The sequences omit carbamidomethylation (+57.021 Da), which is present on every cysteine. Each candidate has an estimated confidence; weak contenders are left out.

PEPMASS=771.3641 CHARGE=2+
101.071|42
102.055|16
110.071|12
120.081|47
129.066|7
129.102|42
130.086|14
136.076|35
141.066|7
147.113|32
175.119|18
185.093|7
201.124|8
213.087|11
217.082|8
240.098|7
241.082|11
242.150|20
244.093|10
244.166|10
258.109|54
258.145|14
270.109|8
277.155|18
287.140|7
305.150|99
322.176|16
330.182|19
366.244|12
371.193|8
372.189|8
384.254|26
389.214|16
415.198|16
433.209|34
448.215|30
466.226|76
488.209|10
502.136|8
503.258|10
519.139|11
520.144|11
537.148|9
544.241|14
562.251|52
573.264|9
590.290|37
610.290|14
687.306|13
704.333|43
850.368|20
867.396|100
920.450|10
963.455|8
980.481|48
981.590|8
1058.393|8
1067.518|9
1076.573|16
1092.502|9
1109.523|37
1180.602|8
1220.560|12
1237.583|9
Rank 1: (fo)-YLQEIYNSNNQK [fair, 80%]
Observed mass: 1540.714 Da
Assigned peaks:
101.071  imm Q
102.055  imm E
129.102  y1-H2O
130.086  y1-NH3
136.076  imm Y
147.113  y1
240.098  int QE-H2O
242.150  int LQ
258.109  int QE
258.145  y2-NH3
277.155  a2
287.140  b2-H2O
305.150  b2
371.193  int LQE
372.189  y3-NH3
389.214  y3
415.198  b3-H2O
433.209  b3
503.258  y4
544.241  b4-H2O
562.251  b4
573.264  y5-NH3
590.290  y5
610.290  y10-H2O²⁺
687.306  y6-NH3
704.333  y6
850.368  y7-NH3
867.396  y7
963.455  y8-NH3
980.481  y8
1092.502  y9-NH3
1109.523  y9
1220.560  y10-NH3
1237.583  y10

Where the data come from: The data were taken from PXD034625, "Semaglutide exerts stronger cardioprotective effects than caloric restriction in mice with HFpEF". Material from Mus musculus was analysed. The sample: material: blood plasma. Protease for the digest: trypsin. Acquired with HCD fragmentation.